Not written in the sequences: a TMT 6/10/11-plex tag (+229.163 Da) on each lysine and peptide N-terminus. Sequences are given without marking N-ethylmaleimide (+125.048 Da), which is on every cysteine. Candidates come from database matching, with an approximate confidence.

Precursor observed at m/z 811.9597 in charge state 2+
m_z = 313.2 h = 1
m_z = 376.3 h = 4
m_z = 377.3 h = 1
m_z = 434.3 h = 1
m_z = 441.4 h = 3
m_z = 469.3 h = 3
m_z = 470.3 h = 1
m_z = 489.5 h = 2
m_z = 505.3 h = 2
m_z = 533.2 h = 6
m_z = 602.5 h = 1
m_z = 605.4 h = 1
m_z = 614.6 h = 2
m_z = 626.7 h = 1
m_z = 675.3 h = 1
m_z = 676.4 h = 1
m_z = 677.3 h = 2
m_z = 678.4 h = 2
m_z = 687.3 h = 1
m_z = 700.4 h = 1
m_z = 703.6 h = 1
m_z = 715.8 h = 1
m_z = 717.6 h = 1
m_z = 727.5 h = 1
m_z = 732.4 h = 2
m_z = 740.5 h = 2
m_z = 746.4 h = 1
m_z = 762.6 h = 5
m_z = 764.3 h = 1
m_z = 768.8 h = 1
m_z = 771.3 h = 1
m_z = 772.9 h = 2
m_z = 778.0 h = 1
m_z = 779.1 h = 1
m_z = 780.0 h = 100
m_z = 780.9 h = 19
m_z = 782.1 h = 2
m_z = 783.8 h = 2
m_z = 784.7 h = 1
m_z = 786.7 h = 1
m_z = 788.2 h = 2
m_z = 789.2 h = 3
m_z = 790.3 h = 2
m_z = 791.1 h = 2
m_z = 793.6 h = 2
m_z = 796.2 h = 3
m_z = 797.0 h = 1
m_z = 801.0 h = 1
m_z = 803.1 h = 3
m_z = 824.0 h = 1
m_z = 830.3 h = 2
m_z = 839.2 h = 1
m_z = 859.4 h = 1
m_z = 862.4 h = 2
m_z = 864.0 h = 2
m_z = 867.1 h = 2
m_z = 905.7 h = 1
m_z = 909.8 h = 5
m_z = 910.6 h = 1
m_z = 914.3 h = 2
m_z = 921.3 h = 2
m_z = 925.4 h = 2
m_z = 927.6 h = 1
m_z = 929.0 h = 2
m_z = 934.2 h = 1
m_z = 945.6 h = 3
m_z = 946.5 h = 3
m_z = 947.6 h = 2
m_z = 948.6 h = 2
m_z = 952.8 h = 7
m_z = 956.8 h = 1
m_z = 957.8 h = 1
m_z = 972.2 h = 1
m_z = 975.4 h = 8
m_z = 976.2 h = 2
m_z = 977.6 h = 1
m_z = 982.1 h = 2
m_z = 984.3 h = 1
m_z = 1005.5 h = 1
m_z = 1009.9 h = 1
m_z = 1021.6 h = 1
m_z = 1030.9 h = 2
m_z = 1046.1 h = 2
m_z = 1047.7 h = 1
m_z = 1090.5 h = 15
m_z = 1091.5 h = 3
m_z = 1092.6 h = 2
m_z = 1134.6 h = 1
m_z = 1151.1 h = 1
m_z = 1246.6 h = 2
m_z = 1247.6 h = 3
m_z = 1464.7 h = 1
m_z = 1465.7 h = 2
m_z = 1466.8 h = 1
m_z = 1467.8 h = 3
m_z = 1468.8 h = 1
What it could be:
1. M[+15.9949]GVPYCIIK: good
Error: +4.4 ppm
Intensity explained: 12%
Cleavages seen: 3 of 8
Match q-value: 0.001
Observed mass: 1621.905 Da
Residues the ladder does not order: G2-V3, P4-I8
Ions assigned:
y1	376.3
y6	1090.5
y8	1246.6
b3	533.2
b8	1247.6
precursor-H2O 2+	803.1
y1 13C	377.3
y6 13C	1091.5

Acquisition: The origin of the sample is Mus musculus. Digestion: trypsin. Instrument: LTQ Orbitrap Velos; fragmentation: CID. Expect fragment mass errors of up to 0.5 m/z.